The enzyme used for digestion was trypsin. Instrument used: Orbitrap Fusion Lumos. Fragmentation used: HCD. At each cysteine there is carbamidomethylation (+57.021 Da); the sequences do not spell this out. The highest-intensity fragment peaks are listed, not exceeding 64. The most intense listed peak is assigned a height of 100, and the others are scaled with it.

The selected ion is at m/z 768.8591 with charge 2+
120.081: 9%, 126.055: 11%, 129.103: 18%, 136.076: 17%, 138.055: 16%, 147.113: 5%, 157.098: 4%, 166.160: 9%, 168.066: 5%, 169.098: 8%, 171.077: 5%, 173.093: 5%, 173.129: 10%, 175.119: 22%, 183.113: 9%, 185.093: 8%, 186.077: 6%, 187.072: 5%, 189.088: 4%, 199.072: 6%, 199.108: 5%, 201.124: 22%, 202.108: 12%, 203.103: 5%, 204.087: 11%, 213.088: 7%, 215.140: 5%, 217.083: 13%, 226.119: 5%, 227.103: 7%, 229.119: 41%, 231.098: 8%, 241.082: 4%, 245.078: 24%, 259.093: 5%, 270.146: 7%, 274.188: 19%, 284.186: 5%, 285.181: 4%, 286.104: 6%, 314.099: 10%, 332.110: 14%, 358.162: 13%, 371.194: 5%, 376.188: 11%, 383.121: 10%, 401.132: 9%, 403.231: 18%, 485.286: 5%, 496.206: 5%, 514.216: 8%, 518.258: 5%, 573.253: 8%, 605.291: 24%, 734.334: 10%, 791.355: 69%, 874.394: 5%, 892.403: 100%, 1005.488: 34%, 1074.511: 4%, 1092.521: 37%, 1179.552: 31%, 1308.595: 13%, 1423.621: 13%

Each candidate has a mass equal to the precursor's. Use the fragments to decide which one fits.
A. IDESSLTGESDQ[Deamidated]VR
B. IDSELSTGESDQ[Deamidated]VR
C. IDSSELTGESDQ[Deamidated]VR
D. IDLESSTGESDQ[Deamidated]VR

A, namely IDESSLTGESDQ[Deamidated]VR.

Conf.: 99%
Ion assignments: y1 +R at 175.119 | y2 +V at 274.188 | y3 +Q[Deamidated] at 403.231 | y4 +D at 518.258 | y5 +S at 605.291 | y6 +E at 734.334 | y7 +G at 791.355 | y8 +T at 892.403 | y9 +L at 1005.488 | y10 +S at 1092.521 | y11 +S at 1179.552 | y12 +E at 1308.595 | y13 +D at 1423.621 | b2 +ID at 229.119 | b3 +E at 358.162 | y8-H2O at 874.394 | y10-H2O at 1074.511 | b5-H2O at 514.216 | a2 at 201.124 | GE internal at 187.072 | ES-CO internal at 189.088 | ES-H2O internal at 199.072 | LT internal at 215.140 | ES internal at 217.083 | DE internal at 245.078 | DES-H2O internal at 314.099 | DES internal at 332.110